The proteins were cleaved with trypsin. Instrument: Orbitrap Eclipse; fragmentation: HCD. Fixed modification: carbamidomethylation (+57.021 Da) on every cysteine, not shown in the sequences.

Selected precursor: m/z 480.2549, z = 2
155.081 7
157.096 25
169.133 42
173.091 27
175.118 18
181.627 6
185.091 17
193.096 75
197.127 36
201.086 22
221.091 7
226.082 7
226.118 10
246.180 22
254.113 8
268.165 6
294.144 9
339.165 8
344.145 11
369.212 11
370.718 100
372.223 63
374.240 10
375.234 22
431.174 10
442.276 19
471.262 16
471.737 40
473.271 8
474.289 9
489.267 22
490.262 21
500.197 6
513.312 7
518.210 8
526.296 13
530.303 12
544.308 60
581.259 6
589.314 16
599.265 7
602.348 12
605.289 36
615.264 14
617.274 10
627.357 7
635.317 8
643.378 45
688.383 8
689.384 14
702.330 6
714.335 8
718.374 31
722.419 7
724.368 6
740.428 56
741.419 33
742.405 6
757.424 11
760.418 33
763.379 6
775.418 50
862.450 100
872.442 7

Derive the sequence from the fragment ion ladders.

The neutral mass is 958.495 Da for the 2+ precursor at m/z 480.2549.

From a start of water plus a proton (19.018), the y ions read from the C-terminal end:
y2 246.180: +227.162 = possibly K + V
y4 474.289: +228.109 = possibly D + L/I, or E + V, or M + P
y5 589.314: +115.025 = D
y6 688.383: +99.069 = V
y7 775.418: +87.035 = S
y8 862.450: +87.032 = S
Difference between MH+ and the last y ion: 97.05 = P

b series, reading in from the N-terminus, initial value a proton (1.007):
b2 185.091: +184.084 = possibly P + S
b(n) 615.264: +430.173 = a gap (residues unknown)
b(n) 714.335: +99.071 = V
The gap from the last b ion to the whole peptide (MH+, less water) is 227.16, which corresponds to possibly A + R, or K + V

b 615.264 plus y 474.289 differs from the neutral mass plus two protons by 129.04 = E

The steps fix PSSVDEV{227.162}, where a mass stands for residues that they leave open.

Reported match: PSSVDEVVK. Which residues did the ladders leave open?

The gap of 227.162 is VK, calculated 227.163.
The peptide's calculated mass is 958.497 Da.

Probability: 99%
Fragment ions:
- a2, 157.096
- b2, 185.091
- y2, 246.180
- b3-H2O, 254.113
- internal VDE, 344.145
- internal SVDE, 431.174
- precursor-NH3(2+), 471.737
- y4, 474.289
- y5, 589.314
- b6, 615.264
- y6, 688.383
- b7, 714.335
- y7, 775.418
- y8, 862.450